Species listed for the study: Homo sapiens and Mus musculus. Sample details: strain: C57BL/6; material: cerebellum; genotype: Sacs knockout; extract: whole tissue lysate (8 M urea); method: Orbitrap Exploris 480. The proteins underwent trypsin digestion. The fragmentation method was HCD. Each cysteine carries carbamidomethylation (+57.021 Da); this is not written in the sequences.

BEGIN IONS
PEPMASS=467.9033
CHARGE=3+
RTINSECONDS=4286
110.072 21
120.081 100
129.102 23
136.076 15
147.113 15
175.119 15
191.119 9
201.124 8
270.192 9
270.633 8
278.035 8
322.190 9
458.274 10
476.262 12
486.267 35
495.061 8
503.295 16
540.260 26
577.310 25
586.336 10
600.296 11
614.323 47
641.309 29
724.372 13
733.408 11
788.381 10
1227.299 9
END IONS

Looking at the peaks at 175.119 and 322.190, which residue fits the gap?
The separation is 147.071, consistent with phenylalanine (F) at residue mass 147.068.

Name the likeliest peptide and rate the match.
RISEQFTAM(ox)FR
Est. probability: 99%

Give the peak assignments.
120.081 Imm-F, 175.119 y1, 201.124 internal-IS, 270.192 b2, 270.633 y4++, 322.190 y2, 458.274 a4, 476.262 y4-CH4SO, 486.267 b4, 540.260 y4, 577.310 y5-CH4SO, 586.336 a5, 614.323 b5, 641.309 y5, 788.381 y6